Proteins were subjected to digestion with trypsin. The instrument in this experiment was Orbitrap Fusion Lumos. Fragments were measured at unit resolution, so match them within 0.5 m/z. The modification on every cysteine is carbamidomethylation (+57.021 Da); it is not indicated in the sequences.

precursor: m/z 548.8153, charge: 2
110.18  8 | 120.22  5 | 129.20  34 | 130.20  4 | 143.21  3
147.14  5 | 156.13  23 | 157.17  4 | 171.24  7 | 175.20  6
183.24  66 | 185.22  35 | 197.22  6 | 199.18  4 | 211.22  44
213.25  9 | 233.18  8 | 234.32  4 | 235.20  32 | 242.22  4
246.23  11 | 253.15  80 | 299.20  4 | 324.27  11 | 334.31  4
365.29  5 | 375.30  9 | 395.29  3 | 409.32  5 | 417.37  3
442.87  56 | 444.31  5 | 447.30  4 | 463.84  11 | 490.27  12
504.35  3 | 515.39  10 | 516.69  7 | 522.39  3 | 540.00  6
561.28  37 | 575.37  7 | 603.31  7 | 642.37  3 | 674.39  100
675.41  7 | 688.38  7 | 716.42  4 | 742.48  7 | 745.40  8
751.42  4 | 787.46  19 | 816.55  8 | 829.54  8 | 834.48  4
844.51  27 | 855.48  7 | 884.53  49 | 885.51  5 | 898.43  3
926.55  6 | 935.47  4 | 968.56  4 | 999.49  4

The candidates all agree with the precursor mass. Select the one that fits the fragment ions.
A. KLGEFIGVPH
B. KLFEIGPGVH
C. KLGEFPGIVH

Choice A (KLGEFIGVPH).

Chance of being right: 0.90
Ions assigned: 156.13 = y1, 253.15 = y2, 409.32 = y4, 522.39 = y5, 855.48 = y8, 968.56 = y9, 242.22 = b2, 299.20 = b3, 575.37 = b5, 688.38 = b6, 745.40 = b7, 844.51 = b8, 235.20 = y2-H2O, 504.35 = y5-H2O, 816.55 = a8, 110.18 = immonium H, 120.22 = immonium F